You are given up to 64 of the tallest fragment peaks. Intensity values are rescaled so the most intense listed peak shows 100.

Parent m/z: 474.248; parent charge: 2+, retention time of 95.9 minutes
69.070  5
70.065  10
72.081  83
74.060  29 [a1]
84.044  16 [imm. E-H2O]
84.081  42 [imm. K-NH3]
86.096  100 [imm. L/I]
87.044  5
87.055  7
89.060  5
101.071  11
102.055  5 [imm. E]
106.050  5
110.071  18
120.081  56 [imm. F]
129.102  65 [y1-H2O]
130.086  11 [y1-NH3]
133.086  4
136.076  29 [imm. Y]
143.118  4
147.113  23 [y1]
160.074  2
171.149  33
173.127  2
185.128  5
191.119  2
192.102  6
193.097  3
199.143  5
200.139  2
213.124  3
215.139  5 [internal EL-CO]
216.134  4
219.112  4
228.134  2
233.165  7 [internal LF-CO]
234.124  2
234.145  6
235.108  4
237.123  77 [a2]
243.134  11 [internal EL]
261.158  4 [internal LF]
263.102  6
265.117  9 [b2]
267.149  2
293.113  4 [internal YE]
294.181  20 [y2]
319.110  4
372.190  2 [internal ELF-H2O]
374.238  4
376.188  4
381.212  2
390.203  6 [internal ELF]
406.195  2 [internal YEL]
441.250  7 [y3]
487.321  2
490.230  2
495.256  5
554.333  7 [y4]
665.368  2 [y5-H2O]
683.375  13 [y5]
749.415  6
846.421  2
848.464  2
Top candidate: TYELFFK (high, 99%)
PTMs: none
Chemical formula: C48H66N8O12
Bonds covered: 5 of 6
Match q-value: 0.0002
Neutral mass: 946.481 Da

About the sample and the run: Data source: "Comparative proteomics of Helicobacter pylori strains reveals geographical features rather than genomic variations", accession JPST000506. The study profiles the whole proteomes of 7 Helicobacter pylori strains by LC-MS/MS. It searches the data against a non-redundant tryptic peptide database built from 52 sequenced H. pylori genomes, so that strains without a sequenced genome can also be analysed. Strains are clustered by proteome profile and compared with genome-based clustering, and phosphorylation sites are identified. The sample: organism: Helicobacter pylori. The peptides come from proteins digested with trypsin.